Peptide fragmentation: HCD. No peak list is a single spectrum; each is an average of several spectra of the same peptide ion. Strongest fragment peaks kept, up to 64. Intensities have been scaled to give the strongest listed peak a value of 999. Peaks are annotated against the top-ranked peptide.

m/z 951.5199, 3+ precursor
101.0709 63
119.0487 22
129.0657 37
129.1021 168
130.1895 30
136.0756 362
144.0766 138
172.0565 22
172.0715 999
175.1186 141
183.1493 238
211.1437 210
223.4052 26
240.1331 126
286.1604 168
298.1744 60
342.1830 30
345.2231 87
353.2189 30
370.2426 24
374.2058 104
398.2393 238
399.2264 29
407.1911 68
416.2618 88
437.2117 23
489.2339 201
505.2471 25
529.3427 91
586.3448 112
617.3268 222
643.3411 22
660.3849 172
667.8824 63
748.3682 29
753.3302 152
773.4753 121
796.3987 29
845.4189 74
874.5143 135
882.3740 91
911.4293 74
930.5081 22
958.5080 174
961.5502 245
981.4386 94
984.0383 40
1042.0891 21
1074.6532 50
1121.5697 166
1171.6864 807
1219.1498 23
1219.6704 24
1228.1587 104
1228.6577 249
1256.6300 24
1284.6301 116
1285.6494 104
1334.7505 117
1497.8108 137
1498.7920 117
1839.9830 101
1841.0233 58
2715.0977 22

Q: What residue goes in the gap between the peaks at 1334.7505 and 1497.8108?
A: Observed 163.0603, residue mass 163.0633, matched to tyrosine (Y).

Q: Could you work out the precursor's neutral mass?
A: By the relation M = (m/z − 1.00728) × 3, M is 2851.538 Da.

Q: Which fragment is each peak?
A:
101.07 → imm Q
129.07 → int(AG)
136.08 → imm Y
144.08 → a1
172.07 → b1
175.12 → y1
183.15 → int(LP-CO)
211.14 → int(LP)
298.17 → int(PLS)
342.18 → int(PMI)
345.22 → y3
370.24 → a3
374.21 → int(PIY)
398.24 → b3
399.23 → int(PLST)
407.19 → int(YDK)
416.26 → y4
489.23 → int(PIYD)
505.25 → int(PMIY)
529.34 → y5
586.34 → y11 2+
617.33 → int(PIYDK)
643.34 → int(PLSTLM)
660.38 → y6
667.88 → y12 2+
773.48 → y7
874.51 → y8
961.55 → y9
984.04 → y17 2+
1171.69 → y11
1219.15 → b20 2+
1219.67 → b20 2+ M+1
1228.16 → y21 2+
1228.66 → y21 2+ M+1
1334.75 → y12
1497.81 → y13
1498.79 → y13 M+1

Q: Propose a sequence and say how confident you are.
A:
  [Carbamyl]-QLLPIYDKPMIYYPLSTLMLAGIR	almost certain, 99%

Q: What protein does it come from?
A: Glucose-1-phosphate thymidylyltransferase 1 (rfbA, P37744), residues 27 to 50.

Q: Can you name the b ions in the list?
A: b1, b3 and b20.